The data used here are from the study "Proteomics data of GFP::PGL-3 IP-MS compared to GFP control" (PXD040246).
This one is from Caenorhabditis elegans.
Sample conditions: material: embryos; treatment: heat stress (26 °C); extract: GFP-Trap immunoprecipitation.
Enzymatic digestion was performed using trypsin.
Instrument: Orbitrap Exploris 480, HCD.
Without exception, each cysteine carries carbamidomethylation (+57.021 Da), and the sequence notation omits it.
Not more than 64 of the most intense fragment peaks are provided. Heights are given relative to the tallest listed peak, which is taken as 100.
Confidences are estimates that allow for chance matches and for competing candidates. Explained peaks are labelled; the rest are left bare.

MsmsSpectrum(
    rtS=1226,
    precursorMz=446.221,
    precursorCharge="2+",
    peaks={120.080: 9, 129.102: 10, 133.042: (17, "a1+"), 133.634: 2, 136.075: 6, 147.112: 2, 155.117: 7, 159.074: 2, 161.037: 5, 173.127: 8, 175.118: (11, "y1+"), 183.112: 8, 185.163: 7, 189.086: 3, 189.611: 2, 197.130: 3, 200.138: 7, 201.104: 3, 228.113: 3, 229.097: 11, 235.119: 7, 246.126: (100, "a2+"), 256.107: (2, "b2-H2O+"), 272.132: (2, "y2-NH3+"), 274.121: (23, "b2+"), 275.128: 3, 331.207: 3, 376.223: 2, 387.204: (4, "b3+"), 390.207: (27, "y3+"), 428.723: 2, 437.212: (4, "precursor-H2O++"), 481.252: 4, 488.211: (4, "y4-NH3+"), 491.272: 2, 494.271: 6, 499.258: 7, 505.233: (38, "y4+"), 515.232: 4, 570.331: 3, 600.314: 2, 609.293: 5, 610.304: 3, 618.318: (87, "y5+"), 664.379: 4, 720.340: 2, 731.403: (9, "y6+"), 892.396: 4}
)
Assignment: CLIDTNR (0.99)
Mods: only the fixed ones
Elemental formula: C35H62N12O13S
Theoretical neutral mass: 890.4280 Da
Share of listed intensity explained: 67%
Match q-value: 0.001
Taxon: Caenorhabditis elegans